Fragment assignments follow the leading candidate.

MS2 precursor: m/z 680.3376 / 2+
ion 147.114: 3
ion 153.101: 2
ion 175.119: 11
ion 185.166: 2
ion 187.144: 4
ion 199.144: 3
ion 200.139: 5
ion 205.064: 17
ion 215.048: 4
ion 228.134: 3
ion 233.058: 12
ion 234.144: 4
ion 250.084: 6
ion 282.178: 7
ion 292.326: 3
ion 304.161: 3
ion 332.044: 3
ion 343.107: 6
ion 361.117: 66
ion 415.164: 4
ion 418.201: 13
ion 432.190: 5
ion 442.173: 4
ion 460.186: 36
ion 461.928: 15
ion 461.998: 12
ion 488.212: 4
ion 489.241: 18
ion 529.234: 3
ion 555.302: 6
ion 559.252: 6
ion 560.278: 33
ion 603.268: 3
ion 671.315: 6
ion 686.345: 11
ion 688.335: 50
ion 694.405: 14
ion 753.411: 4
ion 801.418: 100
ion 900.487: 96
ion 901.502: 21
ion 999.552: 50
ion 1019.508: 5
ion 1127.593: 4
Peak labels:
175.119: y1
199.144: internal VV
304.161: y2
343.107: b3-H2O
361.117: b3
418.201: y3
432.190: a4
442.173: b4-H2O
460.186: b4
489.241: y4
559.252: b5
560.278: y5
671.315: y6-NH3
688.335: y6
801.418: y7
900.487: y8
999.552: y9
Possible sequences:
1. C(cam)AQ(deam)VVLQAANER | 0.99
Chemical formula: C55H94N18O20S | Monoisotopic mass: 1358.6612 Da | Protein match: Fascin (FSCN1, Q16658) | Location: 260-271

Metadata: The sample analysed here came from Homo sapiens. Recorded for this sample: strain: U2OS; material: whole cell lysate; method: SILAC (light vs heavy arginine), Q Exactive Top10 DDA. Fragmentation technique: HCD.